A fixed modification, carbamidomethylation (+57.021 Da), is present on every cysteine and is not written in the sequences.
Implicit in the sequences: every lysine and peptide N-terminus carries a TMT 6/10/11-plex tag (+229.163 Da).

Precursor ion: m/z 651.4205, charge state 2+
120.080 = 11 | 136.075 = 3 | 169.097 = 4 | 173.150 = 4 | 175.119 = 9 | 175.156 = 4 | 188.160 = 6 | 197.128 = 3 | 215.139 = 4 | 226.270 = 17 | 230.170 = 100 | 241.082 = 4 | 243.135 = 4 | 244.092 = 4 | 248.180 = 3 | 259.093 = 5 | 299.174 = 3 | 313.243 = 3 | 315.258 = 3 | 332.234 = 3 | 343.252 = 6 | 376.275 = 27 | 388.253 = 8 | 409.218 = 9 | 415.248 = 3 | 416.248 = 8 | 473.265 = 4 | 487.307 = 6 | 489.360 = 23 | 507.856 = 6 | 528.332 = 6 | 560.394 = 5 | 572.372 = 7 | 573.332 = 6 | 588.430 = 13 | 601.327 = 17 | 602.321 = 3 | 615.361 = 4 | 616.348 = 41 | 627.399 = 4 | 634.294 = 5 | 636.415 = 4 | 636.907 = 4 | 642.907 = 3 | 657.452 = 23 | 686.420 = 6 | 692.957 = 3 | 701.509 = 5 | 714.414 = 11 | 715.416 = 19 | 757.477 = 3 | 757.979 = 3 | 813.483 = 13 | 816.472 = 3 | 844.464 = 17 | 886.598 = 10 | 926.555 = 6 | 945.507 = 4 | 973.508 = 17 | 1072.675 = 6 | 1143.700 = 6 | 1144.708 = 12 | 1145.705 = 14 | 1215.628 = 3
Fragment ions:
376.275: y1
489.360: y2
588.430: y3
701.509: y4
886.598: y6
416.248: b1
473.265: b2
601.327: b3
714.414: b4
813.483: b5
926.555: b6
388.253: a1
573.332: a3
686.420: a4
642.907: precursor-NH3^2
230.170: tag ion
Proposed peptide: WGQIVLK (99%)
Formula: C57[13C]8H106N12[15N]2O13; Calculated mass: 1300.8273 Da; Mass error: -0.6 ppm; Cleavages seen: 6 of 6; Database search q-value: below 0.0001; Neutral mass: 1300.826 Da; Order not shown by the fragments: none

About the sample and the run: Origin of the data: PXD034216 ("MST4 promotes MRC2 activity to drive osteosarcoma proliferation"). Material from Homo sapiens was analysed. Sample conditions: strain: SaOS-2; material: osteosarcoma cells; tmt mix: MST4 overexpression and empty vector control, three replicates each. Enzymatic digestion was performed using trypsin. The measurements used Orbitrap Fusion as the mass spectrometer and HCD for fragmentation.